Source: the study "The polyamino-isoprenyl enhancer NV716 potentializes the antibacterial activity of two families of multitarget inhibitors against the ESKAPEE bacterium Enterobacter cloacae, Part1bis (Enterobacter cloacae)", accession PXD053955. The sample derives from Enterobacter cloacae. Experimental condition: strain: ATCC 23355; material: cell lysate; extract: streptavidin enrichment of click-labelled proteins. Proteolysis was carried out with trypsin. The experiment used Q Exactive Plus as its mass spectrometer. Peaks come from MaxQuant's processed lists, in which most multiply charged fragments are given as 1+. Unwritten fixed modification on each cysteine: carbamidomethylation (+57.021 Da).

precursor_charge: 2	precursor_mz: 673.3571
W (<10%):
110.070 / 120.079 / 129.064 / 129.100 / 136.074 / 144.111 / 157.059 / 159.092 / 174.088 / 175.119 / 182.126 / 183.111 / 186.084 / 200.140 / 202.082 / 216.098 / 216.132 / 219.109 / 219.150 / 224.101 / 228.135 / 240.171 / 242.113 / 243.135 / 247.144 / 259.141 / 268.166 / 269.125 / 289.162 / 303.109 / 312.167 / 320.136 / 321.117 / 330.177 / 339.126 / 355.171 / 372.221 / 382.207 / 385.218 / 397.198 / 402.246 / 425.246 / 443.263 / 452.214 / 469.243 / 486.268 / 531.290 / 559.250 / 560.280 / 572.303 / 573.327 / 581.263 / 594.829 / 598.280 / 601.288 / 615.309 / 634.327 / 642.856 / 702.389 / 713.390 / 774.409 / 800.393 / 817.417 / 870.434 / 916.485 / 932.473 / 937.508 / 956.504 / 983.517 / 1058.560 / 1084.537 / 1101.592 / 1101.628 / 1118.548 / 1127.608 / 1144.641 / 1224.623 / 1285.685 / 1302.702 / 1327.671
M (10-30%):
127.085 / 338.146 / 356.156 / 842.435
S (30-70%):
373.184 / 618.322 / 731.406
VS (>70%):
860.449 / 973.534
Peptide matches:
1. NSK[Carbamyl]IEISELNR - 0.90
Elemental formula: C55H96N18O21 | Precursor error: -0.1 ppm | Backbone bonds with an ion: 9 of 10 | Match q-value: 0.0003 | Source protein: Keratin, type II cytoskeletal 1 (KRT1, P04264) | Protein positions: 393-403 | Organism: Homo sapiens | Measured neutral mass: 1344.700 Da
Labelled peaks:
174.088	a2
175.119	y1
200.140	internal LN-CO
202.082	b2
228.135	internal LN
243.135	internal IE
259.141	internal SK[Carbamyl]
289.162	y2
355.171	b3-H2O
356.156	b3-NH3
373.184	b3
385.218	y3-NH3
402.246	y3
469.243	b4-NH3
486.268	b4
531.290	y4
598.280	b5-NH3
615.309	b5
618.322	y5
713.390	y6-H2O
731.406	y6
842.435	y7-H2O
860.449	y7
956.504	y8-NH3
973.534	y8
1127.608	y9-NH3
1144.641	y9